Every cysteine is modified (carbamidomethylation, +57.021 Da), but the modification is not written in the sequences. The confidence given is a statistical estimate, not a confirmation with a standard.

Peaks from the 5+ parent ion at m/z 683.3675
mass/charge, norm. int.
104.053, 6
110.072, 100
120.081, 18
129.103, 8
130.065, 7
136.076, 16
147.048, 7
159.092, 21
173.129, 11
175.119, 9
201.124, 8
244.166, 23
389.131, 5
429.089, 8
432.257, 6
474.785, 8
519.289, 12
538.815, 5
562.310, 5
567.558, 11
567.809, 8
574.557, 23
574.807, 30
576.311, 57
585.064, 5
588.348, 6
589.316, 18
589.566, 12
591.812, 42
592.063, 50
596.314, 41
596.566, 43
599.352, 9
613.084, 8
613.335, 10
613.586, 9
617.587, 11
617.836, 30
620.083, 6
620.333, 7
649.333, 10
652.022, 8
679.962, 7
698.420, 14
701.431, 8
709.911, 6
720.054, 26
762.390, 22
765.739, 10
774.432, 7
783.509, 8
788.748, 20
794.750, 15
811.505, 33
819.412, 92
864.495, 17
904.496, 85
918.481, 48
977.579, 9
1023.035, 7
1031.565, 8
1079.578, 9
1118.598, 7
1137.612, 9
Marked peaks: {"y1 +R": 175.119, "y4 +TVG": 432.257, "y5 +S": 519.289, "y6 +G": 576.311, "y7 +W": 762.390, "y8 +G": 819.412, "y9 +V": 918.481, "y10 +I": 1031.565, "y11 +S": 1118.598, "b5": 599.352, "b6 +V": 698.420, "b7 +L": 811.505, "b8²⁺ +H": 474.785, "b10²⁺ +GA": 538.815, "b13²⁺ +TLQ": 709.911, "b14²⁺ +E": 774.432, "b15³⁺ +H": 562.310, "b17³⁺ +TC": 649.333, "b18²⁺ +V": 1023.035, "b19²⁺ +L": 1079.578, "b19³⁺": 720.054, "b20³⁺ +H": 765.739, "b21³⁺ +S": 794.750, "a7": 783.509, "p-NH3⁵⁺": 679.962, "internal SI-CO": 173.129, "internal SI": 201.124, "imm(H)": 110.072, "imm(W)": 159.092}
Proposed peptides: {"LRESIVLHGATLQEHTCVLHSIVGWGSTVGR": "high, 99%"}
PTMs: only the fixed ones
Monoisotopic mass: 3411.7834 Da
Precursor error: +5.2 ppm
Intensity explained: 48%
Bonds covered: 20 of 30
Precursor neutral mass: 3411.801 Da

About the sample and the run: The sample comes from Homo sapiens. Conditions of this sample: strain: HEK293; material: cells; method: SILAC labelling; fraction: 12. Proteins were cut into peptides with trypsin. These are HCD spectra.